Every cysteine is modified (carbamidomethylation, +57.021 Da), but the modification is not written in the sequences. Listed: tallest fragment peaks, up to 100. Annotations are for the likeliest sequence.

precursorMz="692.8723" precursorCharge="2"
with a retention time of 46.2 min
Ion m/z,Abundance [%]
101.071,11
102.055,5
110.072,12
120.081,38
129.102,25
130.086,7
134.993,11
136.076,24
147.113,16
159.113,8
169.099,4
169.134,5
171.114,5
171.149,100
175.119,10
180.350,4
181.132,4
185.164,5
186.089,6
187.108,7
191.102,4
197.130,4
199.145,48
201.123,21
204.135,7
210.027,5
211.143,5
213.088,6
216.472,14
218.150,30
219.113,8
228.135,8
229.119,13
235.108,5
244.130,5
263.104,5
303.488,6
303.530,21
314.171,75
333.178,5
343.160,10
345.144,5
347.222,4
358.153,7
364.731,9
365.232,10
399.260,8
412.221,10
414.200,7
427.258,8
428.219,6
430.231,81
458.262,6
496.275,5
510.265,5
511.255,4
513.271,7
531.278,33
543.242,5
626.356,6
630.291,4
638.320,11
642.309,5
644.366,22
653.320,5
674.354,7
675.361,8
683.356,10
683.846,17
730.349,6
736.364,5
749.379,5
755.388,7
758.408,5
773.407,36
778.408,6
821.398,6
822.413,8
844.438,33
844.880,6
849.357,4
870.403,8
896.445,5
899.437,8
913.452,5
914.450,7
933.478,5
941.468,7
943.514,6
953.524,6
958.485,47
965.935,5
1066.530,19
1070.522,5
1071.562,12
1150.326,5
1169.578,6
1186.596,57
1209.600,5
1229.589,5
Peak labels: 147.11 = y1 +K | 218.15 = y2 +A | 333.18 = y3 +D | 430.23 = y4 +P | 531.28 = y5 +T | 644.37 = y6 +L | 773.41 = y7 +E | 844.44 = y8 +A | 958.49 = y9 +N | 1071.56 = y10 +L | 1186.60 = y11 +D | 199.15 = b2 +VV | 314.17 = b3 +D | 427.26 = b4 +L | 129.10 = y1-H2O | 130.09 = y1-NH3 | 201.12 = y2-NH3 | 412.22 = y4-H2O | 513.27 = y5-H2O | 626.36 = y6-H2O | 755.39 = y7-H2O | 941.47 = y9-NH3 | 1169.58 = y11-NH3 | 181.13 = b2-H2O | 171.15 = a2 | 399.26 = a4 | 186.09 = int(NA) | 213.09 = int(PD) | 228.14 = int(LN) | 229.12 = int(DL) | 343.16 = int(DLN) | 414.20 = int(DLNA) | 102.06 = immonium E
Putative IDs:
  VVDLNAELTPDAK (confidence 0.99)
Modifications: none; Molecular formula: C60H101N15O22; Calculated mass: 1383.7246 Da; Intensity explained: 60%; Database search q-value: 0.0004; Order taken from the database: none

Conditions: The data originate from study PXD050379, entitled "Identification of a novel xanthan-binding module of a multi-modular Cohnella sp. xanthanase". The analysed material came from Cohnella sp. The sample: strain: 56 VKM B-36720; genome: JAZDQE000000000; material: culture supernatant (secretome); extract: in-gel tryptic digest. For digestion, trypsin was used. MS2 spectra: HCD, acquired on Q Exactive HF.